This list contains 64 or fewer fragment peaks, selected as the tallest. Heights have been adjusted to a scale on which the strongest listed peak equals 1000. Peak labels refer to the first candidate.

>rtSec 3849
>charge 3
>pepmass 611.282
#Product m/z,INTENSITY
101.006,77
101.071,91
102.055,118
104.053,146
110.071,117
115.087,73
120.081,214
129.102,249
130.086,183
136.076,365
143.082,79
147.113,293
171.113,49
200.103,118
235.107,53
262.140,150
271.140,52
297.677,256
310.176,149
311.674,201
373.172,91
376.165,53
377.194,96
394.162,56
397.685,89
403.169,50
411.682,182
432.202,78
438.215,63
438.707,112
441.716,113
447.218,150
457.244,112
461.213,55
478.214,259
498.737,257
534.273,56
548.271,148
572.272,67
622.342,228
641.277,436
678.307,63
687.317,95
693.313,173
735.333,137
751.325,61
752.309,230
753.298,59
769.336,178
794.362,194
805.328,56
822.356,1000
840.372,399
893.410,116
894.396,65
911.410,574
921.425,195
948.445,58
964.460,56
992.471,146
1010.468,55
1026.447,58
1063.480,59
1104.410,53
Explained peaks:
147.113	y(1)+
262.140	y(2)+
478.214	y(4)+
641.277	y(5)+
769.336	y(6)+
840.372	y(7)+
911.410	y(8)+
432.202	b(4)+
693.313	b(6)+
822.356	b(7)+
411.682	b(7)++
921.425	b(8)+
461.213	b(8)++
129.102	y(1)-H2O+
130.086	y(1)-NH3+
373.172	y(3)-H2O+
751.325	y(6)-H2O+
752.309	y(6)-NH3+
376.165	y(6)-H2O++
805.328	b(7)-NH3+
403.169	b(7)-NH3++
794.362	a(7)+
115.087	internal-AA-CO
143.082	internal-AA
171.113	internal-VA
200.103	internal-AQ
271.140	internal-AAQ
101.071	Imm-Q
102.055	Imm-E
104.053	Imm-M
120.081	Imm-F
136.076	Imm-Y
Potential peptides:
  SGMRFNEVAAQYSEDK (99%)
Intensity explained: 65%
Source protein: Peptidyl-prolyl cis-trans isomerase NIMA-interacting 4 (PIN4, Q9Y237)
Neutral mass: 1830.824 Da
Residues whose order the peaks leave open: S1-R4, F5-N6, S13-E14

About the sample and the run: Organism(s): Homo sapiens. Recorded for this sample: method: Q Exactive, LC-MS/MS. The protease used was trypsin. The technique used to fragment the peptides was HCD.